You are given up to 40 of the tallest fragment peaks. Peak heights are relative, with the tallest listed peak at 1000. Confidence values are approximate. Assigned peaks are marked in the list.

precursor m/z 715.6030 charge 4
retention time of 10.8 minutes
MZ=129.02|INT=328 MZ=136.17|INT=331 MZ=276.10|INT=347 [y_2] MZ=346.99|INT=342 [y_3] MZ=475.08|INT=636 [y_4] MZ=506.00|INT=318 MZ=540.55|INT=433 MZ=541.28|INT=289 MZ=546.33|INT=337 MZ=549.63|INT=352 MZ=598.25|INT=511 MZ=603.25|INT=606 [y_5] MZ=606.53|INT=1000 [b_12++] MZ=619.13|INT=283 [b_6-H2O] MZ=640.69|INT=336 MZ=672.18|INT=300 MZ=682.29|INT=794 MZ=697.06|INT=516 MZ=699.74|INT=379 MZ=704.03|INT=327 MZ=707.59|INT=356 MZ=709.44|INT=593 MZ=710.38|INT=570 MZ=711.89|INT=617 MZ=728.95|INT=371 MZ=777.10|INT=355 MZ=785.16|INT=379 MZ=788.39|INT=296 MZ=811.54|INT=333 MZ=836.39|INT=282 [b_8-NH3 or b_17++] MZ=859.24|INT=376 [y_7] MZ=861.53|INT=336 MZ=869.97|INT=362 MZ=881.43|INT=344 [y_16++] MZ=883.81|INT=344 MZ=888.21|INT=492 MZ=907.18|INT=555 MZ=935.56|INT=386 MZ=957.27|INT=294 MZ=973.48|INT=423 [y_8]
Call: SRKPAPSEASSIPSSTSSENQQQQATR (90%)
PTMs: none
Formula: C114H191N39O47
Precursor mass error: +2.6 ppm
Share of listed intensity explained: 28%
Backbone bonds with an ion: 8 of 26
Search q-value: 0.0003

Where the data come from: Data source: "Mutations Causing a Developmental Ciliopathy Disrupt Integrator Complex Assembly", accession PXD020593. Species in the dataset: Drosophila melanogaster and Homo sapiens. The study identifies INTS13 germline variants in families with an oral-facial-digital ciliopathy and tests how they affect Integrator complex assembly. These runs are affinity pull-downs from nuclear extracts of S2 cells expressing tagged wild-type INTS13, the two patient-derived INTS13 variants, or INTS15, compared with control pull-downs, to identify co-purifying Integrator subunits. The sample: strain: S2. Peptides were generated by digestion with trypsin. These spectra were measured on Orbitrap Fusion. Fragment tolerance: 0.5 m/z.